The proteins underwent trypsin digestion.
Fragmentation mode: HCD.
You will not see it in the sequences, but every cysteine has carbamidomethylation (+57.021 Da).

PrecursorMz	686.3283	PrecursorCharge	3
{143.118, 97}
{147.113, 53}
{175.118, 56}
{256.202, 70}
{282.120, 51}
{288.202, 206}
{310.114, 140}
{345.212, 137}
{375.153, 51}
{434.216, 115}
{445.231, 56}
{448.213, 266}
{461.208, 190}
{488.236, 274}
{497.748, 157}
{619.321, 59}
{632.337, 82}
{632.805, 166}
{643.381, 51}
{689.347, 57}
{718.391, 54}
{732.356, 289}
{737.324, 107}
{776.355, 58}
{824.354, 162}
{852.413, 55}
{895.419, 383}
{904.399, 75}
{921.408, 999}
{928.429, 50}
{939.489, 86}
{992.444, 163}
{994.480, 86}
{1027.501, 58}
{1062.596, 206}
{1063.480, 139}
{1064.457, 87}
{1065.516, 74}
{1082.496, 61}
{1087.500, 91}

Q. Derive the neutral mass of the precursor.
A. 2055.963 Da. Working: subtract the proton mass 1.00728 from the m/z, then multiply by 3.

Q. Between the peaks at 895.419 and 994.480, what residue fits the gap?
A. The difference is 99.061, which corresponds to valine (V), residue mass 99.068.

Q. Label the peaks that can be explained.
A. 175.118 y1, 288.202 y2, 375.153 b3, 448.213 b7^2, 461.208 y8^2, 488.236 b4, 497.748 b8^2, 732.356 b6, 737.324 y6, 824.354 y7, 895.419 b7, 921.408 y8, 992.444 y9, 994.480 b8, 1063.480 y10, 1065.516 b9

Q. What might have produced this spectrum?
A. (carb)-HHGIPFYVAAPSSSCDLR [99%]

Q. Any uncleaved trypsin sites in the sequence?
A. No site was missed.

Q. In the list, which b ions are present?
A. b3, b4, b6, b7, b8 and b9.